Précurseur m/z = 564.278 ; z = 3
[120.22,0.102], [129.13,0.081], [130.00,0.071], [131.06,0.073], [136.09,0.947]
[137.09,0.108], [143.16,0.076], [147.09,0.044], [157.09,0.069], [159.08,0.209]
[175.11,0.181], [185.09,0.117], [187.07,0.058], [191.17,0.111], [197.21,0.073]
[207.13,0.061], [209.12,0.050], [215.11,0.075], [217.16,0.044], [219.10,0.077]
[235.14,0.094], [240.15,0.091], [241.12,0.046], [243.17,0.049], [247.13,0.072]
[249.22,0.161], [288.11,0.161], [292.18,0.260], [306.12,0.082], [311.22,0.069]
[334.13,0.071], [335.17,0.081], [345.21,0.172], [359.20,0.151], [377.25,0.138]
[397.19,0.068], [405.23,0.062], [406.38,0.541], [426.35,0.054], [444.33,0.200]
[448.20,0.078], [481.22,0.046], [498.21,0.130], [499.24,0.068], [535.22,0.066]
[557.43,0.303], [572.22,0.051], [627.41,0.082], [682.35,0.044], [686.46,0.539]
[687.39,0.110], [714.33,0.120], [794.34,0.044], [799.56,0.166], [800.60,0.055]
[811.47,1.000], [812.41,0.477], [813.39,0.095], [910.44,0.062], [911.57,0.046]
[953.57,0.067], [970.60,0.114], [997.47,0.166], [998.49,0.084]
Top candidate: AGYIAAFSVPSEHGER
P(correct): 99%
Formula: C75H111N21O24 | Theoretical neutral mass: 1689.8111 Da | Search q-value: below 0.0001 | Order not fixed by the main ion series: A1-G2, A5-F7, H13-E15
Peak annotations:
[120.22,0.102] = imm F, [129.13,0.081] = b2, [130.00,0.071] = ?, [131.06,0.073] = ?, [136.09,0.947] = imm Y
[137.09,0.108] = ?, [143.16,0.076] = ?, [147.09,0.044] = ?, [157.09,0.069] = y1-H2O, [159.08,0.209] = ?
[175.11,0.181] = y1, [185.09,0.117] = ?, [187.07,0.058] = ?, [191.17,0.111] = ?, [197.21,0.073] = ?
[207.13,0.061] = ?, [209.12,0.050] = ?, [215.11,0.075] = ?, [217.16,0.044] = ?, [219.10,0.077] = ?
[235.14,0.094] = ?, [240.15,0.091] = ?, [241.12,0.046] = ?, [243.17,0.049] = ?, [247.13,0.072] = ?
[249.22,0.161] = ?, [288.11,0.161] = ?, [292.18,0.260] = b3, [306.12,0.082] = ?, [311.22,0.069] = ?
[334.13,0.071] = ?, [335.17,0.081] = ?, [345.21,0.172] = ?, [359.20,0.151] = ?, [377.25,0.138] = a4
[397.19,0.068] = ?, [405.23,0.062] = b4, [406.38,0.541] = y7 2+, [426.35,0.054] = ?, [444.33,0.200] = ?
[448.20,0.078] = ?, [481.22,0.046] = y4-NH3, [498.21,0.130] = y4, [499.24,0.068] = ?, [535.22,0.066] = ?
[557.43,0.303] = ?, [572.22,0.051] = ?, [627.41,0.082] = y5, [682.35,0.044] = ?, [686.46,0.539] = ?
[687.39,0.110] = ?, [714.33,0.120] = y6, [794.34,0.044] = y7-NH3, [799.56,0.166] = ?, [800.60,0.055] = ?
[811.47,1.000] = y7, [812.41,0.477] = y7 13C, [813.39,0.095] = ?, [910.44,0.062] = y8, [911.57,0.046] = y8 13C
[953.57,0.067] = ?, [970.60,0.114] = ?, [997.47,0.166] = y9, [998.49,0.084] = y9 13C

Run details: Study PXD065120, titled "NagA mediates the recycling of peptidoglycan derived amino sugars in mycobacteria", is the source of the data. Sample species: Mycolicibacterium smegmatis. Conditions of this sample: material: whole cells; medium: Middlebrook 7H9; time: mid-exponential phase (OD600 0.8); genotype: nagA deletion mutant. The digest was prepared with trypsin. The data come from Orbitrap Fusion. Expect fragment mass errors of up to 0.5 m/z.